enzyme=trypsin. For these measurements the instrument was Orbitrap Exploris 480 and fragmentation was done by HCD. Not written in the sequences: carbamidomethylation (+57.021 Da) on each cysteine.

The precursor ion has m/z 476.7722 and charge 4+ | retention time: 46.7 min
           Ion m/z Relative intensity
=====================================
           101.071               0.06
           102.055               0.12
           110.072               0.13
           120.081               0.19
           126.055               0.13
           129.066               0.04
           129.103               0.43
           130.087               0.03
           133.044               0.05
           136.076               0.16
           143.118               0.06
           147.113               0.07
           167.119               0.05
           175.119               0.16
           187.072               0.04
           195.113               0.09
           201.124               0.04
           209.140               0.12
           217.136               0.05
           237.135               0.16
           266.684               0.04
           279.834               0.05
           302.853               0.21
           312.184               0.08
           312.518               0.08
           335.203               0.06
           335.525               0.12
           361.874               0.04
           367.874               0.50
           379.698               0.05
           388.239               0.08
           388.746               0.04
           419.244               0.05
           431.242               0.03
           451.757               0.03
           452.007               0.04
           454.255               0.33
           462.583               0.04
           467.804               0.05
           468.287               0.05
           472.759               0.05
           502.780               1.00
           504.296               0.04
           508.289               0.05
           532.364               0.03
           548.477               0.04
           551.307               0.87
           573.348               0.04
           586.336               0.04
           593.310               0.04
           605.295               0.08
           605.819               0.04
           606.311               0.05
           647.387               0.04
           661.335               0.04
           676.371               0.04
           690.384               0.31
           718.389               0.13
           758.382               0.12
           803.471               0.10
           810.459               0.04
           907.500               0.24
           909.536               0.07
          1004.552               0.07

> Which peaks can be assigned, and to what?
y(8)++: 502.78
y(9)++: 551.31
y(9)+++: 367.87
y(7)++: 454.26
b(6): 690.38
y(7): 907.50
immonium Y: 136.08
y(1): 175.12
y(8)+++: 335.53
immonium E: 102.06
b(7): 803.47
internal-PP: 195.11
internal-PYDKT: 605.30
y(8): 1004.55
internal-PP-CO: 167.12
y(5): 647.39
y(6): 810.46
y(4)++: 266.68
internal-EG: 187.07
y(4): 532.36

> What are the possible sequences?
LKVYEGIPPPYDKTKR
Est. probability: 0.99

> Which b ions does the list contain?
b6 and b7.

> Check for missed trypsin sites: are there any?
Cleavage did not occur after K2, K13 and K15; the total is 3.